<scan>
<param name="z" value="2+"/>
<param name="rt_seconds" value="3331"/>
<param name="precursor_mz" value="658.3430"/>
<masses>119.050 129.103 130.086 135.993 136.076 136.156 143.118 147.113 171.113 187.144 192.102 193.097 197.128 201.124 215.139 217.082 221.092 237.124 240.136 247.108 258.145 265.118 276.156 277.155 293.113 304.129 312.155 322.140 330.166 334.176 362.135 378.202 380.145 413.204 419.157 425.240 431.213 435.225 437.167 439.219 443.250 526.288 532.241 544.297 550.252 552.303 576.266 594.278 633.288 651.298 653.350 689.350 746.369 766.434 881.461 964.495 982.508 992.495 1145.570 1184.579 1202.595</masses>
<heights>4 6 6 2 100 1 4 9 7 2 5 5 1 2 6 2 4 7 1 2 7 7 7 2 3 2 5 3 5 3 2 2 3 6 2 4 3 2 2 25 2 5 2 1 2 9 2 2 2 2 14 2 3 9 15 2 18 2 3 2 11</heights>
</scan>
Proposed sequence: LGYTDITIYEK 99%
Modified residues: none
Formula: C61H94N12O20
Monoisotopic mass: 1314.6707 Da
Precursor mass error: +0.5 ppm
Intensity explained: 88%
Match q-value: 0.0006
Protein match: Dihydropyrimidine dehydrogenase [NADP(+)] (dpyd-1, Q18164)
Species: Caenorhabditis elegans
Neutral mass: 1314.671 Da
Peak annotations: y1-H2O (129.103), y1-NH3 (130.086), Imm-Y (136.076), a2 (143.118), y1 (147.113), b2 (171.113), int IT-CO (187.144), int GY-CO (193.097), int IT-H2O (197.128), int IT (215.139), int TD (217.082), int GY (221.092), int YT-CO (237.124), int YT-H2O (247.108), y2-H2O (258.145), int YT (265.118), y2 (276.156), int IY (277.155), int YE (293.113), int GYT-H2O (304.129), int TDI-H2O (312.155), int GYT (322.140), int TDI (330.166), b3 (334.176), int YTD-H2O (362.135), int TIY (378.202), int YTD (380.145), int TDIT (431.213), b4 (435.225), int GYTD (437.167), y3 (439.219), int DITI (443.250), b5-H2O (532.241), b5 (550.252), y4 (552.303), y5 (653.350), b7-H2O (746.369), y6 (766.434), y7 (881.461), y8-H2O (964.495), y8 (982.508), y9 (1145.570), y10-H2O (1184.579), y10 (1202.595)

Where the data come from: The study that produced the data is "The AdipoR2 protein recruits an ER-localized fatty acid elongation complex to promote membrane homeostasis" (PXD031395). Species listed for the study: Caenorhabditis elegans and Homo sapiens. Anti-HA immunoprecipitation, glycine elution; FASP (worms) or S-Trap (HEK293) trypsin digestion, C18 desalting; nanoLC C18 reversed-phase, data-dependent acquisition on Q Exactive HF (HCD) or Orbitrap Fusion (CID, ion trap); Proteome Discoverer/Mascot search. The sample: material: whole worms; extract: anti-HA immunoprecipitate; method: Q Exactive HF, HCD. The proteins had been digested by trypsin. MS/MS fragmentation: HCD.